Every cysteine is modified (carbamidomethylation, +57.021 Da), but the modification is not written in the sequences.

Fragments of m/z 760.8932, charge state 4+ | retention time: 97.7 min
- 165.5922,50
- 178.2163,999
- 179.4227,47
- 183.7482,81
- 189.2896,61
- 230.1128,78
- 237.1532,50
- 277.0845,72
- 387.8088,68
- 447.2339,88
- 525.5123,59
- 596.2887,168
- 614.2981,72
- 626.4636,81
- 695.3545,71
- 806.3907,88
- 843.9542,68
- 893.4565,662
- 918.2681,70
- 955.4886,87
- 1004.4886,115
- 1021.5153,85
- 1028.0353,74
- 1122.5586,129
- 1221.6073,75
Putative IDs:
  EM(ox)LK(gg)LLDFGSLSNLQVTQPTVGMNFK: strong
Mods: oxidation on M2 and a diglycine remnant of ubiquitin on K4
Formula: C134H218N34O42S2
Monoisotopic mass: 3039.5409 Da
Error: +0.9 ppm
Matched intensity: 49%
Organism: Homo sapiens
Observed mass: 3039.544 Da
Order not fixed by the main ion series: E1-M2, L3-Q15, P19-T20, G22-K26
Annotation:
* 893.4565 = y8
* 596.2887 = y5
* 1122.5586 = y10
* 1004.4886 = y9-NH3
* 447.2339 = y8^2+
* 955.4886 = b7-H2O
* 1021.5153 = y9
* 230.1128 = internal TQ
* 1221.6073 = y11
* 614.2981 = b4-H2O
* 277.0845 = b2
* 695.3545 = y6

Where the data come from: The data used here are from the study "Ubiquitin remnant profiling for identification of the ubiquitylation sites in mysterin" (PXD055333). The sample was prepared from Homo sapiens. Sample details: strain: HEK293T; material: cells; genotype: mysterin RING finger and ATPase mutant (H4014N/K2426A/K2775A) overexpression; extract: K-ε-GG ubiquitin remnant peptide enrichment. Proteolytic enzyme: trypsin. The fragmentation method was HCD, and the measurements were made on Orbitrap Fusion Lumos.